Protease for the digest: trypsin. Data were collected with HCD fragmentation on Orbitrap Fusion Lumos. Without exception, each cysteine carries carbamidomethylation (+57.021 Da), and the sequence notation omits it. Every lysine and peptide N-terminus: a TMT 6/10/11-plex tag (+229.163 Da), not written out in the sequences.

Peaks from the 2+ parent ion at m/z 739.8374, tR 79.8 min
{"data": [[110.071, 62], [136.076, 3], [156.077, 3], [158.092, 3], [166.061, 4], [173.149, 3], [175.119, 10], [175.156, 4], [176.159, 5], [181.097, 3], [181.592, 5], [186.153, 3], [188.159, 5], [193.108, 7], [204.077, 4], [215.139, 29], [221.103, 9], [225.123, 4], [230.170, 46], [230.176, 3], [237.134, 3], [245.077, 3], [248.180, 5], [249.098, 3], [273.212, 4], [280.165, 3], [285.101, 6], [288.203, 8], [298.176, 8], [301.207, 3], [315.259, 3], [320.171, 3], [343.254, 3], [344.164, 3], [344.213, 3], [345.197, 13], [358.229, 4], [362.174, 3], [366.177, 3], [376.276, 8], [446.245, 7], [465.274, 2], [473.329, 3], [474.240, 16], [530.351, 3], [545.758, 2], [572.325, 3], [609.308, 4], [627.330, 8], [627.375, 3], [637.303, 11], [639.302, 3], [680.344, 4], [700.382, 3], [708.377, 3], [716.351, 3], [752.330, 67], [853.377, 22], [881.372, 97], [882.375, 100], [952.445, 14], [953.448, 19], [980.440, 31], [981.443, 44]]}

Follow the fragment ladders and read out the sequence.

For precursor m/z 739.8374 and charge 2+: neutral mass 1477.660 Da.

b series, read from the N-terminus, starting from a proton (1.007):
b1 345.197: +344.190 = D with the terminal +229.16
b2 474.240: +129.043 = E
b3 637.303: +163.063 = Y
b4 752.330: +115.027 = D
b5 881.372: +129.042 = E
b6 980.440: +99.068 = V
From the final b ion to the full peptide (MH+, water subtracted): 480.22 = an unassigned stretch

From these steps alone: DEYDEV[gap 480.22].

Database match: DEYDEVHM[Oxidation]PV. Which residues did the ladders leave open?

480.22 Da is HM[Oxidation]PV, whose residues add up to 480.215.
The peptide's calculated mass is 1477.660 Da.

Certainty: secure
Peak labels:
- 215.139: y2
- 362.174: y3
- 345.197: b1
- 474.240: b2
- 637.303: b3
- 752.330: b4
- 881.372: b5
- 980.440: b6
- 298.176: y3-CH4SO
- 344.164: y3-H2O
- 446.245: a2
- 609.308: a3
- 853.377: a5
- 952.445: a6
- 237.134: int(VH)
- 245.077: int(DE)
- 285.101: int(HM[Oxidation])
- 366.177: int(EVH)
- 110.071: immonium H
- 136.076: immonium Y
- 230.170: tag ion
- 882.375: b5+i